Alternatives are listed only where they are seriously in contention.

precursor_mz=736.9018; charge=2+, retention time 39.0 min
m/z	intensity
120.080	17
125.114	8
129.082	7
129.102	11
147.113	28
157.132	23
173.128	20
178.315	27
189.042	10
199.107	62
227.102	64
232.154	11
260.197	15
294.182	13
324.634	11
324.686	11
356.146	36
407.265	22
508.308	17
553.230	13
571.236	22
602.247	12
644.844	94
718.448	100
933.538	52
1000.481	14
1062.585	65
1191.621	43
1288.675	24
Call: LAPEESQPITFLK - very high, 99%
Modified residues: none
Chemical formula: C68H109N15O21
Monoisotopic mass: 1471.7922 Da
Precursor error: -2.2 ppm
Share of listed intensity explained: 81%
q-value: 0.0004
Species: Arabidopsis thaliana
Stretches of unproven order: L1-A2, S6-Q7, P8-I9
Fragment assignments: 120.080 imm(F), 129.102 y1-H2O, 147.113 y1, 157.132 a2, 199.107 int(PE-CO), 227.102 int(PE), 260.197 y2, 356.146 int(PEE), 407.265 y3, 508.308 y4, 571.236 int(PEESQ), 644.844 y11++, 718.448 y6, 933.538 y8, 1062.585 y9, 1191.621 y10, 1288.675 y11

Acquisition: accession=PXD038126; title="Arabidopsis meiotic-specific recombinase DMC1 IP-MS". Biological source: Arabidopsis thaliana. Proteolytic enzyme: trypsin. Instrument: Orbitrap Fusion Lumos (fragmentation by HCD).